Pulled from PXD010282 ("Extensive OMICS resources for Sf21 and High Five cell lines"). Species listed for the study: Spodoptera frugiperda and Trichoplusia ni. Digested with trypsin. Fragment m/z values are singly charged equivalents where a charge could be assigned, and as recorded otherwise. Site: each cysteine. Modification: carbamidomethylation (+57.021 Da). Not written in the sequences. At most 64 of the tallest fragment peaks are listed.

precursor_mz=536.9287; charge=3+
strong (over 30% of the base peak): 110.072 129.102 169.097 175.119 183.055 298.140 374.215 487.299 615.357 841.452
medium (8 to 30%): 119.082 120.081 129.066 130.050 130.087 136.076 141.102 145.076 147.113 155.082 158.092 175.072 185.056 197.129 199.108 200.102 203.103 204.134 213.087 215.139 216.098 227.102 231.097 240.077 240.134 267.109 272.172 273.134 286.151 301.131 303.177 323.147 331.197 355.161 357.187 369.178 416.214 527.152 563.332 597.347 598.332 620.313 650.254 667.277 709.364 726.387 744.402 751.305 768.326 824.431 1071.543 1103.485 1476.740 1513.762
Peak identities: {"y1": 175.119, "y2": 303.177, "y3": 374.215, "y4": 487.299, "y5": 615.357, "y6": 744.402, "y7": 841.452, "y9": 1071.543, "b2": 216.098, "b6": 667.277, "b7": 768.326, "y1-NH3": 158.092, "y2-NH3": 286.151, "y3-NH3": 357.187, "y5-NH3": 598.332, "y6-H2O": 726.387, "y7-NH3": 824.431, "b6-NH3": 650.254, "b7-NH3": 751.305, "int. TP": 199.108, "int. AQ": 200.102, "int. ET-CO": 203.103, "int. ET-H2O": 213.087, "int. PE": 227.102, "int. ET": 231.097, "int. HE": 267.109, "int. NAH": 323.147, "int. PEQ": 355.161, "immonium H": 110.072}
Putative peptide: TNNAHETPEQLAQR
Assignment confidence: firm
Competing matches: none in contention
Monoisotopic mass: 1607.7652 Da
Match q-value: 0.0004
Protein match: Ankyrin repeat domain-containing protein 49 (LOC118273930, A0A2H1WC11)
Position in protein: 190-203
Species: Spodoptera frugiperda
Precursor neutral mass: 1607.764 Da
Stretches of unproven order: T1-N2, N3-H5